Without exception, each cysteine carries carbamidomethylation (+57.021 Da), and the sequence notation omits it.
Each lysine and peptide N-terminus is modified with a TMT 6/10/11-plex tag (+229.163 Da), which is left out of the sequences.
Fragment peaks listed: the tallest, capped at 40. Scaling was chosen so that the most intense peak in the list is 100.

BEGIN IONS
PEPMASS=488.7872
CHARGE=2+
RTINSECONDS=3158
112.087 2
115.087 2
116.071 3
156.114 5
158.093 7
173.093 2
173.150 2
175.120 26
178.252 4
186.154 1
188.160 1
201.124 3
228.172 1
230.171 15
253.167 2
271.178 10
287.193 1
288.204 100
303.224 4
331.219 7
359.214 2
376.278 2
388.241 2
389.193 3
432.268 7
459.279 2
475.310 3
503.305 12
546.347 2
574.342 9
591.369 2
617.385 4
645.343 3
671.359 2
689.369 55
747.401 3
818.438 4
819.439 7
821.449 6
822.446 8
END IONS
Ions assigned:
mz,ion
175.120,y1
288.204,y2
331.219,b1
432.268,b2
503.305,b3
574.342,b4
689.369,b5
158.093,y1-NH3
271.178,y2-NH3
671.359,b5-H2O
303.224,a1
475.310,a3
546.347,a4
173.093,internal-TA
112.087,immonium R-NH3
230.171,whole tag
Putative peptide: TTAADLR
Posterior probability: 99%
Lower-ranked matches: none found
Chemical formula: C38[13C]4H74N11[15N]O14
Precursor mass error: +4.8 ppm
Backbone bonds with an ion: 6 of 6
Organism: Desulfitobacterium hafniense
Observed mass: 975.560 Da
Residues the ladder does not order: none

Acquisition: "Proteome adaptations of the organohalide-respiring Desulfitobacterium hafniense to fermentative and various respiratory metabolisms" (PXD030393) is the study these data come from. Biological source: Desulfitobacterium hafniense DCB-2. Conditions of this sample: strain: DCB-2; material: cells; extract: OFF-Gel peptide fraction; fraction: 06. Proteins were digested with trypsin. Data were collected with HCD fragmentation on Orbitrap Fusion Lumos.